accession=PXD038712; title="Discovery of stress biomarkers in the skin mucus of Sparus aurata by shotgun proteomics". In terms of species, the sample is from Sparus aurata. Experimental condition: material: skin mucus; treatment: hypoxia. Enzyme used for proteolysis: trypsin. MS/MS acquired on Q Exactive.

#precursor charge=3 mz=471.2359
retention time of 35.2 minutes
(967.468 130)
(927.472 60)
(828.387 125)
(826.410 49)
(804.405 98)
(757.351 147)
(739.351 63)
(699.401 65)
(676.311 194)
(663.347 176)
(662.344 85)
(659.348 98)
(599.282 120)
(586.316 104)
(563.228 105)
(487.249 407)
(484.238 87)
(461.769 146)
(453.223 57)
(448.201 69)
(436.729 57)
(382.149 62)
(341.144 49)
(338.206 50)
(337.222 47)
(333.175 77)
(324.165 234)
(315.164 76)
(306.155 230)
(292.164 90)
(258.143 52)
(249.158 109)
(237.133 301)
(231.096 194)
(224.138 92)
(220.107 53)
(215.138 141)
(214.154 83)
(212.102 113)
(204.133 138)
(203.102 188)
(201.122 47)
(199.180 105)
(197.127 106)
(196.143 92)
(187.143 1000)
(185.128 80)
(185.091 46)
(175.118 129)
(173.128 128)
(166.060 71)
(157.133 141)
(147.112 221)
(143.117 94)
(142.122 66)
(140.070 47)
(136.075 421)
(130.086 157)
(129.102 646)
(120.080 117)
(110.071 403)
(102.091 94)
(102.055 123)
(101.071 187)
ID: TITEYKIDDEGK (confidence 0.99)
Chemical formula: C61H98N14O24; Calculated mass: 1410.6878 Da; Error: -1.4 ppm; Matched intensity: 42%; Source protein: Eukaryotic translation initiation factor 3 subunit G (EIF3G, A0A671WZM3); Precursor neutral mass: 1410.686 Da
Matched peaks: 102.055 is E immonium | 129.102 is y1-H2O+ | 130.086 is y1-NH3+ | 136.075 is Y immonium | 147.112 is y1+ | 187.143 is a2+ | 197.127 is b2-H2O+ | 204.133 is y2+ | 215.138 is b2+ | 315.164 is y3-H2O+ | 333.175 is y3+ | 448.201 is y4+ | 484.238 is y8++ | 563.228 is y5+ | 599.282 is y10++ | 676.311 is y6+ | 804.405 is y7+ | 967.468 is y8+